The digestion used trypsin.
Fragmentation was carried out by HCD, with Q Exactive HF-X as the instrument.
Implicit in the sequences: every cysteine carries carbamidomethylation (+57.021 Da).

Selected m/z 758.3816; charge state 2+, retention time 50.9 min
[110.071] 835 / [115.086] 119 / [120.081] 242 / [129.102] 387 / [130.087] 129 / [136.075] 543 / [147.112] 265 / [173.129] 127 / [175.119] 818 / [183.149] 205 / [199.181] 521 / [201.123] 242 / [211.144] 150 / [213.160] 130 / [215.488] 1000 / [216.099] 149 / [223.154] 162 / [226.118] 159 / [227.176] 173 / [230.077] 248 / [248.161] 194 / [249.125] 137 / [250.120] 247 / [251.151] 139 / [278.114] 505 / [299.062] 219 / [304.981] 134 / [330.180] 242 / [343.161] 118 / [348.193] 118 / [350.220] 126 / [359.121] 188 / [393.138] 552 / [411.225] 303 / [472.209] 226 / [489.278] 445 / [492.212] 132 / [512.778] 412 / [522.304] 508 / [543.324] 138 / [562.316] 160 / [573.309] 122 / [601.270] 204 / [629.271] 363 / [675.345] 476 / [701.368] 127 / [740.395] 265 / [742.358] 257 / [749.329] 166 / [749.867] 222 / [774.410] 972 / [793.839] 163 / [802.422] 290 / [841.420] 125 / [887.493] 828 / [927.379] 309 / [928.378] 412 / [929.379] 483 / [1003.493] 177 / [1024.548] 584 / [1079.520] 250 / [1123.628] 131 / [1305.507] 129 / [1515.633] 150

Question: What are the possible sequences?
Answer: NYDVHIVADGVSAR
Estimated probability: 99%
Close rivals: nothing close

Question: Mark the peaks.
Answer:
- 175.119: y(1) +R
- 489.278: y(5)
- 675.345: y(7) +AD
- 774.410: y(8) +V
- 887.493: y(9) +I
- 1024.548: y(10) +H
- 512.778: y(10)²⁺
- 1123.628: y(11) +V
- 562.316: y(11)²⁺
- 701.368: y(13)²⁺ +YD
- 278.114: b(2) +NY
- 393.138: b(3) +D
- 492.212: b(4) +V
- 629.271: b(5) +H
- 742.358: b(6) +I
- 841.420: b(7) +V
- 250.120: a(2)
- 601.270: a(5)
- 749.867: parent-NH3²⁺
- 213.160: int IV
- 223.154: int HI-CO
- 251.151: int HI
- 343.161: int VADG
- 350.220: int VHI
- 110.071: Imm-H
- 136.075: Imm-Y

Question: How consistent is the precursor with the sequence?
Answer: m/z (calc) = 758.3812; error = +0.6 ppm.

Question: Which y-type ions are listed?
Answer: y1, y5, y7, y8, y9, y10, y11 and y13.

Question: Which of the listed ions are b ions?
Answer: b2, b3, b4, b5, b6 and b7.

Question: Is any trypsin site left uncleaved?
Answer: None were missed.